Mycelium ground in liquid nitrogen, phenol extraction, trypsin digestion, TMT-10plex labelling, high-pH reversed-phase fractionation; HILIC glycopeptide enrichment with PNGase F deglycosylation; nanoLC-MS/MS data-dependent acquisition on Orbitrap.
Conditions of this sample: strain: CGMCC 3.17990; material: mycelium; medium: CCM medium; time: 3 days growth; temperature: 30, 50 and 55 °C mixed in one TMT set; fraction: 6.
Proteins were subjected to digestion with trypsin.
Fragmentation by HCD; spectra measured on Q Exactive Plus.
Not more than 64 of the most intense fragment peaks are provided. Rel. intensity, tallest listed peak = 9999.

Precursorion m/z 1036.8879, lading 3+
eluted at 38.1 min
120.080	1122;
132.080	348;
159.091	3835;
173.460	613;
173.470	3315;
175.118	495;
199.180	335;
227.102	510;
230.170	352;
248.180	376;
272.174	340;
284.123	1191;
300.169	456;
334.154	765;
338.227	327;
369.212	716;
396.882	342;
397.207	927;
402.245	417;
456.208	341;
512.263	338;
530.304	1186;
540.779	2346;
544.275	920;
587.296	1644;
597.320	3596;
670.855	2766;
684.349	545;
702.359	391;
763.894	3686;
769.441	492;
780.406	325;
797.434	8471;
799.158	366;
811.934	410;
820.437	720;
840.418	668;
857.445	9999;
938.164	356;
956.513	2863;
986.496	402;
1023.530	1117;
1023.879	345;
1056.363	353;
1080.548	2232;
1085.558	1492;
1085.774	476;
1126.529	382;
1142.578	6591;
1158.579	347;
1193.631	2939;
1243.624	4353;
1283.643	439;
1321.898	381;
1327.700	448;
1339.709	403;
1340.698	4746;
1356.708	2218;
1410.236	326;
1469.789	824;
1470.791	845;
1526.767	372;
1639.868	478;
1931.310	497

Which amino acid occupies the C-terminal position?
The residue is arginine (R).

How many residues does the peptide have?
Length: 26 residues.

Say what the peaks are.
175.118: y1; 402.245: y3; 530.304: y4; 857.445: y7; 956.513: y8; 1085.558: y9; 1142.578: y10; 1243.624: y11; 1356.708: y12; 1469.789: y13; 587.296: b4; 684.349: b5; 797.434: b6; 1023.530: b8; 1080.548: b9; 1193.631: b10; 1340.698: b11; 1526.767: b12; 1639.868: b13; 840.418: y7-NH3; 780.406: b6-NH3; 769.441: a6; 227.102: EP internal; 272.174: WL-CO internal; 284.123: PEG internal; 300.169: WL internal; 334.154: FW internal; 397.207: LPEG internal; 456.208: PTEQ internal; 544.275: PEGLF internal; 120.080: imm(F); 159.091: imm(W); 230.170: tag ion; 1470.791: y13 13C

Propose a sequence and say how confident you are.
(tmt)-GGNEPLPEGLFWLLLTGEVPTEQQVR (confident, 99%)

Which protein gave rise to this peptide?
Citrate synthase (CTHT_0008530, G0S029, Chaetomium thermophilum), residues 119 to 144.

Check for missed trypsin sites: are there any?
No missed sites.